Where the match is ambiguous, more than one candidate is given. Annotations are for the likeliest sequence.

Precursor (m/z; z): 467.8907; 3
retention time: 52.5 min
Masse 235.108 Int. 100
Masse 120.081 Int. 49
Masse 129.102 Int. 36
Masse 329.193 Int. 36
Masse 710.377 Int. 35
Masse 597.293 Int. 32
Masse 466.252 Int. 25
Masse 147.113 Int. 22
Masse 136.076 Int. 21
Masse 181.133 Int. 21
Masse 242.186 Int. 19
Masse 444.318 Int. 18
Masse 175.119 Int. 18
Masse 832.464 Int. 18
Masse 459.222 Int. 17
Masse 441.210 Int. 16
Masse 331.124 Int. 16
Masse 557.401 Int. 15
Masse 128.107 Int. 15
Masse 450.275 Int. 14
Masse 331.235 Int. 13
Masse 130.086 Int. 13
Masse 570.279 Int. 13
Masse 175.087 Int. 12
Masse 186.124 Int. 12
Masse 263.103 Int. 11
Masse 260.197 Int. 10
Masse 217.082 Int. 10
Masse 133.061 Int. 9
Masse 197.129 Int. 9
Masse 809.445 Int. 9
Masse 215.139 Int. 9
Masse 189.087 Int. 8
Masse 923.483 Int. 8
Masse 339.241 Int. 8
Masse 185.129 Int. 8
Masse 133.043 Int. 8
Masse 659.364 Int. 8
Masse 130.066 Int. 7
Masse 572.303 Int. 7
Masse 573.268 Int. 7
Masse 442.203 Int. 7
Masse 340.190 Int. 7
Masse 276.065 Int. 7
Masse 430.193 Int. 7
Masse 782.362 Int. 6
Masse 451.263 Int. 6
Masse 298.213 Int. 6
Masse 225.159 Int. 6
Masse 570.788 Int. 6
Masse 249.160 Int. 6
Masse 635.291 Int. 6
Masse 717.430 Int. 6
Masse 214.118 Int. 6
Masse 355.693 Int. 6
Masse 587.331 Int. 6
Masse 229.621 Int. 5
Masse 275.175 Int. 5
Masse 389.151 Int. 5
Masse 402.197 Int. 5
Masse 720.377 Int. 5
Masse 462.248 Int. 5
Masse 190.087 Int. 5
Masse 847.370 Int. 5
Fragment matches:
120.08 → immonium F
175.12 → y1
235.11 → a2
263.10 → b2
329.19 → y3
331.12 → int(SEN)
355.69 → y6++
430.19 → int(SENV)
462.25 → y8++
466.25 → y4
570.28 → y10++
597.29 → y5
710.38 → y6
809.45 → y7
923.48 → y8
Peptide call: DFSENVLMHPGR 99%
Molecular formula: C60H92N18O19S
Calculated monoisotopic mass: 1400.6507 Da
Precursor mass error: -0.3 ppm
Explained intensity: 42%
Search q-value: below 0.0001
Source protein: Protein Z, vitamin K-dependent plasma glycoprotein b (A0A8C4HB33)
Position in protein: 335-346
Precursor neutral mass: 1400.650 Da
Order taken from the database: D1-F2, S3-E4, P10-G11
Looks chimeric with: KDNTIDC(cam)IIAIK (3+), giving y1 147.11, y2 260.20, y3 331.24, y4 444.32, b4 459.22, y5 557.40, b5 572.30, y6 717.43, y7 832.46

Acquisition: Source species: Dicentrarchus labrax. Sample conditions: material: blood serum. Protease for the digest: trypsin. The data come from Orbitrap Exploris 480.